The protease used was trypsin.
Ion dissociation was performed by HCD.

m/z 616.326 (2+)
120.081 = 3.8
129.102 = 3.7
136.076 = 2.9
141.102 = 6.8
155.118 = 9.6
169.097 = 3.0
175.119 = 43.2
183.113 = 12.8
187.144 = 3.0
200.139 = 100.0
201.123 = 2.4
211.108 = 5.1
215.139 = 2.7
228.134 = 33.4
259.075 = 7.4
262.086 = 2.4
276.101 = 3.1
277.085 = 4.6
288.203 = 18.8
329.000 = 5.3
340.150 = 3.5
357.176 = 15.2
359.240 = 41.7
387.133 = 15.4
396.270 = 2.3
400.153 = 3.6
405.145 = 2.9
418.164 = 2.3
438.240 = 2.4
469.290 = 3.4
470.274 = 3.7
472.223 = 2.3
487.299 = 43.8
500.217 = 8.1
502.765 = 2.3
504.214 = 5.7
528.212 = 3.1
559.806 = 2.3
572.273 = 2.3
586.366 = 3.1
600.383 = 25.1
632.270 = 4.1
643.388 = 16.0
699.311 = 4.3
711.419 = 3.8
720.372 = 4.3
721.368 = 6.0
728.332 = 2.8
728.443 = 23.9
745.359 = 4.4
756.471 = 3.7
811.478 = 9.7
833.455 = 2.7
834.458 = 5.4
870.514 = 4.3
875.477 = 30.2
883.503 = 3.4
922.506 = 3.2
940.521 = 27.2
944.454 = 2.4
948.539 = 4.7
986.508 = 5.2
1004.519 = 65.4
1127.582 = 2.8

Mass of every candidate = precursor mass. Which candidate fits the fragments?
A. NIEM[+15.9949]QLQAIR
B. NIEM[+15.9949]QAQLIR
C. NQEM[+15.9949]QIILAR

Candidate A: NIEM[+15.9949]QLQAIR. The counts of b and y ions that match are 16 for A, 13 for B and 3 for C.

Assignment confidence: confident, 99%
Peak assignments: 175.119 -> y1, 200.139 -> a2, 211.108 -> b2-NH3, 228.134 -> b2, 259.075 -> int. EM[+15.9949]-H2O, 276.101 -> int. M[+15.9949]Q, 277.085 -> int. EM[+15.9949], 288.203 -> y2, 340.150 -> b3-NH3, 357.176 -> b3, 359.240 -> y3, 387.133 -> int. EM[+15.9949]Q-H2O, 405.145 -> int. EM[+15.9949]Q, 438.240 -> y7++, 469.290 -> y4-H2O, 470.274 -> y4-NH3, 487.299 -> y4, 502.765 -> y8++, 504.214 -> b4, 600.383 -> y5, 632.270 -> b5, 711.419 -> y6-NH3, 728.332 -> b6-NH3, 728.443 -> y6, 745.359 -> b6, 811.478 -> y7-CH4SO, 875.477 -> y7, 940.521 -> y8-CH4SO, 944.454 -> b8, 986.508 -> y8-H2O, 1004.519 -> y8